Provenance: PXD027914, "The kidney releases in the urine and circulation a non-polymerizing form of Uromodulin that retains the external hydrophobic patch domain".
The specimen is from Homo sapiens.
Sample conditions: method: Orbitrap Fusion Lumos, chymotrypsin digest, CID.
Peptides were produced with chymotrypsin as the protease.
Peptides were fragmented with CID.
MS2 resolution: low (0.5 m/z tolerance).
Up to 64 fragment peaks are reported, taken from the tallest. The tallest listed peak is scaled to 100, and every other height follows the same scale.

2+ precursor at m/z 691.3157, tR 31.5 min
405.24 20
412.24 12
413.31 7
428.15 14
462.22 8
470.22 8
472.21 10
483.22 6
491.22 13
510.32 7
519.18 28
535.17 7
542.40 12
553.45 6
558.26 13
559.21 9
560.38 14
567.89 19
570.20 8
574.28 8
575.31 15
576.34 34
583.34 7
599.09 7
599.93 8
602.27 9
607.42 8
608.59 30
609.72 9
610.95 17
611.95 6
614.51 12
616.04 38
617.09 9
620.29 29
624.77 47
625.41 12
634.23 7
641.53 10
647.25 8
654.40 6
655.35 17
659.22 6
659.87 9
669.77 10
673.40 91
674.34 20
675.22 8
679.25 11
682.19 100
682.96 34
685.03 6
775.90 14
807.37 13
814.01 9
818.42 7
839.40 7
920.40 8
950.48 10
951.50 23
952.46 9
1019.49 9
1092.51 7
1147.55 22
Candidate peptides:
- AAFGDLNSDKQTD [0.99]
PTMs: none
Calculated monoisotopic mass: 1380.6157 Da
Precursor error: +0.8 ppm
From protein: T-cell immunomodulatory protein (ITFG1, Q8TB96)
Measured neutral mass: 1380.617 Da
Specificity: one end was not made by the enzyme
Order not shown by the fragments: G4-D5, N7-D9
Labelled peaks: 462.22: b5; 491.22: y4; 574.28: b11++; 575.31: b6; 620.29: y11++; 624.77: b12++; 682.19: prec-H2O++; 807.37: y7; 920.40: y8; 1019.49: b10; 1092.51: y10; 1147.55: b11